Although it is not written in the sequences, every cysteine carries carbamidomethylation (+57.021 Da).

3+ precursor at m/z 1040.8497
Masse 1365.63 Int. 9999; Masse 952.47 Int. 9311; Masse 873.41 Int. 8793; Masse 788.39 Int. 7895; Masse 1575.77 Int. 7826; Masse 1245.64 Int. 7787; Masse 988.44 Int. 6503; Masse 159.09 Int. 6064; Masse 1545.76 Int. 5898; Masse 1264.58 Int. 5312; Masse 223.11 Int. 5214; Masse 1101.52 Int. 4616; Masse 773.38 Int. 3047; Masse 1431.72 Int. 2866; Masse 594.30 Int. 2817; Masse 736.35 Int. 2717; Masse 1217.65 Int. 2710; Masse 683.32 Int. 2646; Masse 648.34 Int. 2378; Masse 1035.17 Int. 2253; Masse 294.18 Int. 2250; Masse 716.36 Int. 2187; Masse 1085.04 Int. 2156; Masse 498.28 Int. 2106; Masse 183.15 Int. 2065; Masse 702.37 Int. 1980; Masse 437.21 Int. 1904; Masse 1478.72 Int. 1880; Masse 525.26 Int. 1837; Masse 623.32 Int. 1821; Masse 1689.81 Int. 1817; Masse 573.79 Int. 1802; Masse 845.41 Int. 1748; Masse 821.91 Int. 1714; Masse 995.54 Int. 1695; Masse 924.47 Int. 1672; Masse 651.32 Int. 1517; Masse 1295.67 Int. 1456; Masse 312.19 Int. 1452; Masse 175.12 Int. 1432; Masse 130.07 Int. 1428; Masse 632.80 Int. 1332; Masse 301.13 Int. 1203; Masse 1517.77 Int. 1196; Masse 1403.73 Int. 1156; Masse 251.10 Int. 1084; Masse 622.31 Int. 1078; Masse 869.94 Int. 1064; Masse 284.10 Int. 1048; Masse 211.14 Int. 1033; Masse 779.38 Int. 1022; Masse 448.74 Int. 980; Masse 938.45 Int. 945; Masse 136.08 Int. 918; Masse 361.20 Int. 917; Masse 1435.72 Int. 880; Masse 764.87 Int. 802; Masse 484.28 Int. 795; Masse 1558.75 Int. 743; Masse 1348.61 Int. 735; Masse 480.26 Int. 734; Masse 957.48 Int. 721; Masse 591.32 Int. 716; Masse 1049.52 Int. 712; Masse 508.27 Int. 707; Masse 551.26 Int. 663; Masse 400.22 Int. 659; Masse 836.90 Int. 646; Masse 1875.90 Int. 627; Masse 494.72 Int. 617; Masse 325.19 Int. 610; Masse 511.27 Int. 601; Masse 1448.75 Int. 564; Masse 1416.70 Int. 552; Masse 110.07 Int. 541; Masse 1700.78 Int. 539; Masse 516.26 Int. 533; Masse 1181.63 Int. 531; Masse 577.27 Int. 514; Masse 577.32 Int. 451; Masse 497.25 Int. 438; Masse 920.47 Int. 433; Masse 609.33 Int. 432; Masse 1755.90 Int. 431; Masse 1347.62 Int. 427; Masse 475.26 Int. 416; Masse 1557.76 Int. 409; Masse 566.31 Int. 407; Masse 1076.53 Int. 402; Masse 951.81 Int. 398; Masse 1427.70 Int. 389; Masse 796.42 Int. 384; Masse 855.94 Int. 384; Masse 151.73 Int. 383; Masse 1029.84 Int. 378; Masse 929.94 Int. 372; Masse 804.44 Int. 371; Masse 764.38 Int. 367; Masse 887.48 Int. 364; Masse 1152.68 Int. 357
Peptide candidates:
  SYPFRGPFPPVWNPITYLDHNNFWR (prob. 99%)
Modifications: none
Monoisotopic mass: 3119.5195 Da
Mass error: +2.5 ppm
Bond coverage: 19 of 24
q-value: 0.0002
Precursor neutral mass: 3119.527 Da
Residues the ladder does not order: S1-Y2, P3-R5, G6-F8
Ions assigned: 175.12 is y1; 361.20 is y2; 508.27 is y3; 622.31 is y4; 736.35 is y5; 873.41 is y6; 437.21 is y6++; 988.44 is y7; 494.72 is y7++; 1101.52 is y8; 551.26 is y8++; 1264.58 is y9; 632.80 is y9++; 1365.63 is y10; 683.32 is y10++; 1478.72 is y11; 1575.77 is y12; 788.39 is y12++; 1689.81 is y13; 845.41 is y13++; 1875.90 is y14; 938.45 is y14++; 1085.04 is y17++; 1435.72 is y23++; 957.48 is y23+++; 251.10 is b2; 651.32 is b5; 952.47 is b8; 1049.52 is b9; 525.26 is b9++; 573.79 is b10++; 1245.64 is b11; 623.32 is b11++; 1431.72 is b12; 716.36 is b12++; 1545.76 is b13; 773.38 is b13++; 821.91 is b14++; 1755.90 is b15; 1347.62 is y10-H2O; 1348.61 is y10-NH3; 1557.76 is y12-H2O; 1558.75 is y12-NH3; 779.38 is y12-H2O++; 836.90 is y13-NH3++; 929.94 is y14-NH3++; 1076.53 is y17-NH3++; 516.26 is b9-H2O++; 764.38 is b13-H2O++; 764.87 is b13-NH3++; 869.94 is b15-NH3++; 920.47 is b16-NH3++; 223.11 is a2; 924.47 is a8; 1217.65 is a11; 1403.73 is a12; 1517.77 is a13; 1035.17 is p-NH3+++; 183.15 is int PI-CO; 211.14 is int PI; 294.18 is int PPV; 301.13 is int WN; 312.19 is int PIT; 325.19 is int NPI; 475.26 is int PITY; 480.26 is int PPVW; 497.25 is int PVWN; 511.27 is int WNPI; 594.30 is int PPVWN; 702.37 is int PFRGPF; 110.07 is H immonium; 136.08 is Y immonium; 159.09 is W immonium

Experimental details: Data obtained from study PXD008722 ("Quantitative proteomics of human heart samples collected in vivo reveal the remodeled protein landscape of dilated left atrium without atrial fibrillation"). Derived from Homo sapiens. Experimental condition: material: right atrium biopsy; clinical group: mitral valve regurgitation; fraction: 7. Proteins were proteolysed with trypsin. Tandem mass spectra were obtained on Q Exactive by means of HCD fragmentation.